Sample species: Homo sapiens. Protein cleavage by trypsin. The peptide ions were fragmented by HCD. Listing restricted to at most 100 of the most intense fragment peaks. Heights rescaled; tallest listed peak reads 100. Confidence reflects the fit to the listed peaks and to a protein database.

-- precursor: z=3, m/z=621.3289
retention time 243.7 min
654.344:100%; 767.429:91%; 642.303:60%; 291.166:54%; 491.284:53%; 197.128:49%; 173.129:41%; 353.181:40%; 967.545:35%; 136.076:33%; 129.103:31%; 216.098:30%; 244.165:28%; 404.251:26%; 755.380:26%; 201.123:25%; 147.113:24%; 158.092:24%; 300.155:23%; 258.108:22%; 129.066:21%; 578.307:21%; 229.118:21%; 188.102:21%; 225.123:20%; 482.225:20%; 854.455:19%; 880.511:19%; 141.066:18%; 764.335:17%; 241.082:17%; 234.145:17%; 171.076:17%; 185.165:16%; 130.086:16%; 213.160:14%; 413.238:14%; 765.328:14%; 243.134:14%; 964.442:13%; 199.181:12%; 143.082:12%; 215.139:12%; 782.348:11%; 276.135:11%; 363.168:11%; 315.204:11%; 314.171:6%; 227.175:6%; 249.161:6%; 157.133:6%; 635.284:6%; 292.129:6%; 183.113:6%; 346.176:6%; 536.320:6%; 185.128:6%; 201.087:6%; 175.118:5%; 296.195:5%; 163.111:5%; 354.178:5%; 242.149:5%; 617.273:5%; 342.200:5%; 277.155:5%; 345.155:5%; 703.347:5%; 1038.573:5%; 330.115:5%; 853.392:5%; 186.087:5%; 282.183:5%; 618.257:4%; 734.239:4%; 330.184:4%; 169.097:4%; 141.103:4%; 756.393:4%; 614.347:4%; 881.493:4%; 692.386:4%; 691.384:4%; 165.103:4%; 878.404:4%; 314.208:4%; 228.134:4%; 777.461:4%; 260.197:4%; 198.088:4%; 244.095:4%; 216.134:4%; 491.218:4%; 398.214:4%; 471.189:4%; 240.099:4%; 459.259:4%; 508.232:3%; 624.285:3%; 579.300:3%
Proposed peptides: {"NTFQSGFLSILYSIGSK": "99%"}
Mass error: +1.5 ppm | Matched intensity: 53% | Protein match: Cilia- and flagella-associated protein 20 (CFAP20, Q9Y6A4) | Location: 4-20 | Organism: Homo sapiens | Stretches of unproven order: N1-T2, S5-G6
Interpreted peaks: 147.113 y1 | 234.145 y2 | 291.166 y3 | 404.251 y4 | 491.284 y5 | 654.344 y6 | 767.429 y7 | 880.511 y8 | 967.545 y9 | 614.347 y11++ | 216.098 b2 | 363.168 b3 | 491.218 b4 | 635.284 b6 | 782.348 b7 | 129.103 y1-H2O | 130.086 y1-NH3 | 216.134 y2-H2O | 198.088 b2-H2O | 345.155 b3-H2O | 617.273 b6-H2O | 618.257 b6-NH3 | 764.335 b7-H2O | 765.328 b7-NH3 | 878.404 b8-NH3 | 964.442 b9-H2O | 188.102 a2 | 173.129 internal LS-CO | 183.113 internal LS-H2O | 199.181 internal IL-CO | 201.123 internal LS | 227.175 internal IL | 249.161 internal LY-CO | 276.135 internal FQ | 277.155 internal LY | 292.129 internal SGF | 296.195 internal LSI-H2O | 314.208 internal LSI | 136.076 immonium Y